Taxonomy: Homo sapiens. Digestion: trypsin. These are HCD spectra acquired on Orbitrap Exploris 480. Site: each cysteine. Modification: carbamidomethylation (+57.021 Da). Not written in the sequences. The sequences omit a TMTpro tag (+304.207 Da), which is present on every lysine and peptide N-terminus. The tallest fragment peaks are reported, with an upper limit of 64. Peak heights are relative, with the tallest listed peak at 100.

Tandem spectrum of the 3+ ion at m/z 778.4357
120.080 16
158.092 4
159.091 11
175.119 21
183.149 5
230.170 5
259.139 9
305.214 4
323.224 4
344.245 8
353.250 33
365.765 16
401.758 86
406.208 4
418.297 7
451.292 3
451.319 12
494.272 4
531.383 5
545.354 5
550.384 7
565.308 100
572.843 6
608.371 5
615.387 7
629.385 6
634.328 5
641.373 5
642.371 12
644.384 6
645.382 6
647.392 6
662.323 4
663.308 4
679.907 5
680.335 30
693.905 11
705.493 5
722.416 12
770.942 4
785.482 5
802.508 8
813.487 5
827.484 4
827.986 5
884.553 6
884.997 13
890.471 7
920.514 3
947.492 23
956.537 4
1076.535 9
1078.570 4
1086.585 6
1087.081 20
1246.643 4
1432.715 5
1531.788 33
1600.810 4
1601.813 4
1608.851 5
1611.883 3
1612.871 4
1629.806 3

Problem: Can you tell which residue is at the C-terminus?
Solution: R = arginine.

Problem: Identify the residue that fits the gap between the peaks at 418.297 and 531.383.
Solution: The match is leucine or isoleucine (L/I): gap 113.086, residue mass 113.084.

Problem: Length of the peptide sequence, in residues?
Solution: The peptide has 18 residues.

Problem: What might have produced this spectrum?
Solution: LIRDVWGIEGPIDAAFTR
Estimated confidence: 0.99

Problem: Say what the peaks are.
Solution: 120.080 [immonium F] | 158.092 [y1-NH3] | 159.091 [immonium W] | 175.119 [y1] | 259.139 [y2-NH3] | 305.214 [cleaved tag] | 344.245 [b3²⁺] | 401.758 [b4²⁺] | 406.208 [y3-NH3] | 418.297 [b1] | 451.292 [b5²⁺] | 494.272 [y4] | 531.383 [b2] | 565.308 [y5] | 572.843 [b7²⁺] | 629.385 [b8²⁺] | 662.323 [y6-H2O] | 663.308 [y6-NH3] | 680.335 [y6] | 693.905 [b9²⁺] | 722.416 [b10²⁺] | 770.942 [b11²⁺] | 785.482 [b4-NH3] | 802.508 [b4] | 827.484 [b12²⁺] | 827.986 [b12²⁺ M+1] | 884.553 [b5-NH3] | 884.997 [b13²⁺] | 890.471 [y8] | 920.514 [b14²⁺] | 947.492 [y9] | 1076.535 [y10] | 1246.643 [y12] | 1432.715 [y13] | 1531.788 [y14]

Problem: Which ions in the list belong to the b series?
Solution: b1, b2, b3, b4, b5, b7, b8, b9, b10, b11, b12, b13 and b14.

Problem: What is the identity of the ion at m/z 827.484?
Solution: You are looking at b12²⁺ at m/z 827.484, which corresponds to the first 12 residues (LIRDVWGIEGPI), charge 2+.